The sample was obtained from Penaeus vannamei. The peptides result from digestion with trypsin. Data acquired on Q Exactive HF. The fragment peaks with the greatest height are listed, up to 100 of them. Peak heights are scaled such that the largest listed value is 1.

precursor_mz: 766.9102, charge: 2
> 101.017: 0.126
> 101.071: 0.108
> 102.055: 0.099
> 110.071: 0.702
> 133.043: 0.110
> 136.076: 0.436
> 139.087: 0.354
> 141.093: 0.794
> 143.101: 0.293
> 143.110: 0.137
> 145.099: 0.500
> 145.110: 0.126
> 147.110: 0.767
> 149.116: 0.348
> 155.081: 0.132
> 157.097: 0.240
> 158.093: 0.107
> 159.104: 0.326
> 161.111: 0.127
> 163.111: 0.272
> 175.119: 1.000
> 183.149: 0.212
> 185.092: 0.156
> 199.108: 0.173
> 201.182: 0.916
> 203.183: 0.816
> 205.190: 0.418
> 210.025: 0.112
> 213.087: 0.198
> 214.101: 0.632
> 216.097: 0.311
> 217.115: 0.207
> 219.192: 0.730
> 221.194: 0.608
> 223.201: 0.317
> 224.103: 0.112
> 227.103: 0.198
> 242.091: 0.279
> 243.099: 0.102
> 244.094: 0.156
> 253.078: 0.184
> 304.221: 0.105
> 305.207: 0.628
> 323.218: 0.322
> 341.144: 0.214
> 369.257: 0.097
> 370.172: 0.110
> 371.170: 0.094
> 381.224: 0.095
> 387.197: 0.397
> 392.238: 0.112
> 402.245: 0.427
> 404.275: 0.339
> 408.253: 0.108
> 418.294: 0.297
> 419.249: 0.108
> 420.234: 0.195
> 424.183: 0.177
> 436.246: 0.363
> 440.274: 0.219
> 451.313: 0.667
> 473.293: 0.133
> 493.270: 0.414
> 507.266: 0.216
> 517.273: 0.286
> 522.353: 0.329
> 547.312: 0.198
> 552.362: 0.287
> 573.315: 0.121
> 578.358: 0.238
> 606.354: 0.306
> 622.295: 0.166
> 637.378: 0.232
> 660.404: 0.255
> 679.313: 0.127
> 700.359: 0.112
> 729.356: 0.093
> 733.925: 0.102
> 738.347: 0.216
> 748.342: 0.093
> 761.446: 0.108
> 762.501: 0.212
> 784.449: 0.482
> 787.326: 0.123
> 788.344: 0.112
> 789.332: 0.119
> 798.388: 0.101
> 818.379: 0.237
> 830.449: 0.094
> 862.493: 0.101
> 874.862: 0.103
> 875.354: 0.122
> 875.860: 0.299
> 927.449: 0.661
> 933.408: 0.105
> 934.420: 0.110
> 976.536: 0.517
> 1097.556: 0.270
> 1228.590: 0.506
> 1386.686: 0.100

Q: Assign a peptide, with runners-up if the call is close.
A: [iTRAQ8plex]-MGLPTPDDNLR
Estimated probability: 0.99
Competing matches: none in contention

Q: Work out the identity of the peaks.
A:
  158.093 y1-NH3
  175.119 y1
  402.245 y3
  408.253 a1
  436.246 b1
  493.270 b2
  517.273 y4
  578.358 a3
  606.354 b3
  729.356 y6
  927.449 y8
  1097.556 y10
  1228.590 b9-NH3

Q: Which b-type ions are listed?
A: b1, b2 and b3.

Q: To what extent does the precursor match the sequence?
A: The error is +5.7 ppm, given a calculated m/z of 766.9058.

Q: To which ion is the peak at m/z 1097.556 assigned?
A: Ion y10 is the peak at m/z 1097.556: the last 10 residues (GLPTPDDNLR), charge 1+.

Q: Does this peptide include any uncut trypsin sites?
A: None present.